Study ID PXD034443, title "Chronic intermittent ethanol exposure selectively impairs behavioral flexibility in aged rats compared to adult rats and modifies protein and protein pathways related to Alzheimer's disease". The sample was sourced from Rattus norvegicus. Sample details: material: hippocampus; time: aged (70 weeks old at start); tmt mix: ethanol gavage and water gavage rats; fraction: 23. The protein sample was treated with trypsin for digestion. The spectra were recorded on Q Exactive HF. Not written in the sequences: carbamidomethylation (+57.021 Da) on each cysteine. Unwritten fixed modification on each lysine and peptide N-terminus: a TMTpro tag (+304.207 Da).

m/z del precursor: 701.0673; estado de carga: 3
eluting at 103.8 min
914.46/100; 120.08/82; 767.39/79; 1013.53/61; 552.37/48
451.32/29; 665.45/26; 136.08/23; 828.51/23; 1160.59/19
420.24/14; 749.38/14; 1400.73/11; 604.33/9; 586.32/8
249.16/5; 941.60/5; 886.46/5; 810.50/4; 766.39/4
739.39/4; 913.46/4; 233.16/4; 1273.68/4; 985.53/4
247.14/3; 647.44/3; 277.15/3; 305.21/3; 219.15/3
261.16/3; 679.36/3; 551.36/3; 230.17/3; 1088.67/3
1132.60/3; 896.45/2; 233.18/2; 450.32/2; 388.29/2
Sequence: DPSYFVFLYLTK (confidence 99%)
Mods: only the fixed ones
Elemental formula: C91[13C]14H155N15[15N]4O25
Precursor mass error: +0.4 ppm
Share of listed intensity explained: 95%
Bond coverage: 10 of 11
Species: Rattus norvegicus
Residues whose order the peaks leave open: P2-S3
Annotation: {"120.08": "imm. F", "136.08": "imm. Y", "219.15": "internal FV-CO", "233.16": "internal FL-CO", "247.14": "internal FV", "249.16": "internal LY-CO", "261.16": "internal FL", "277.15": "internal LY", "305.21": "intact tag", "420.24": "b1", "451.32": "y1", "552.37": "y2", "586.32": "b3-H2O", "604.33": "b3", "647.44": "y3-H2O", "665.45": "y3", "739.39": "a4", "749.38": "b4-H2O", "767.39": "b4", "810.50": "y4-H2O", "828.51": "y4", "886.46": "a5", "896.45": "b5-H2O", "914.46": "b5", "941.60": "y5", "985.53": "a6", "1013.53": "b6", "1088.67": "y6", "1132.60": "a7", "1160.59": "b7", "1273.68": "b8"}